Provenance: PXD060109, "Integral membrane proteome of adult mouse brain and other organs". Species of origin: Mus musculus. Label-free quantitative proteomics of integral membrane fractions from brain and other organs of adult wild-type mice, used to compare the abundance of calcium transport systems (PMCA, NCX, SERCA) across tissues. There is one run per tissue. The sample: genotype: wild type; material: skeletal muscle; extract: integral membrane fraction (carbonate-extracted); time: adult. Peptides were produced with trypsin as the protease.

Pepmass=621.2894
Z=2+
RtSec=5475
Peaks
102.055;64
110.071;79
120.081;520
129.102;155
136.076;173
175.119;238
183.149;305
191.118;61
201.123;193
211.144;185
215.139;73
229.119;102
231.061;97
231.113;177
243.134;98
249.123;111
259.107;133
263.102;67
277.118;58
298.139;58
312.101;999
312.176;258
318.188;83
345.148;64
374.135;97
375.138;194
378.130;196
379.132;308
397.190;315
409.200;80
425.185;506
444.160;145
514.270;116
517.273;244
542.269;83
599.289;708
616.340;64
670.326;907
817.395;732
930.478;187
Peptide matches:
- C[Pyro-carbamidomethyl]APLFAGTEHR, 75%
Neutral mass: 1240.564 Da
Peak labels:
175.119	y1
312.176	y2
542.269	y4
599.289	y5
670.326	y6
817.395	y7
409.200	y7++
930.478	y8
514.270	y9++
312.101	b3
425.185	b4
397.190	a4
183.149	int. PL-CO
211.144	int. PL
102.055	imm(E)
110.071	imm(H)
120.081	imm(F)